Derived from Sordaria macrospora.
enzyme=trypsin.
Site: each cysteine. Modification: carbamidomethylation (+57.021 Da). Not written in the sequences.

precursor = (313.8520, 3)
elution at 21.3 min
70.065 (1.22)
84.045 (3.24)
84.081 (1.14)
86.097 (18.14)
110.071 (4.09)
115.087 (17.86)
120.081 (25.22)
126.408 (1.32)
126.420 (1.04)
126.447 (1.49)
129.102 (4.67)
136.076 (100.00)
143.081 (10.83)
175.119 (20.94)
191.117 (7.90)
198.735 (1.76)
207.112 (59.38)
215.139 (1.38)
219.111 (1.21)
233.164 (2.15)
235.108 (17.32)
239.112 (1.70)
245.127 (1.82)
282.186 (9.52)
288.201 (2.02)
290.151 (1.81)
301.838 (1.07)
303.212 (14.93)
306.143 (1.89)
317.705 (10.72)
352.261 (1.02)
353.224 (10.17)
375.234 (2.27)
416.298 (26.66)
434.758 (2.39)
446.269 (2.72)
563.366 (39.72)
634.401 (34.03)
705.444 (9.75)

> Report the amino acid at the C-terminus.
Arginine (R).

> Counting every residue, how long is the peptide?
The peptide has 8 residues.

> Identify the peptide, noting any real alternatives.
AYAAFLKR
Certainty: firm
Other candidates: none

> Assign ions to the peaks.
136.08 imm Y | 207.11 a2 | 563.37 y4 | 634.40 y5 | 416.30 y3 | 120.08 imm F | 175.12 y1 | 86.10 imm L/I | 115.09 int. AA-CO | 235.11 b2 | 303.21 y2 | 143.08 int. AA | 317.71 y5 2+ | 353.22 y6 2+ | 705.44 y6 | 282.19 y4 2+ | 191.12 int. AF-CO | 434.76 y7 2+ | 306.14 b3 | 290.15 int. AAF | 219.11 int. AF | 84.08 imm K-NH3

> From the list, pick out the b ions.
b2 and b3.

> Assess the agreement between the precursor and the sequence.
The error is +0.4 ppm, given a calculated m/z of 313.8519.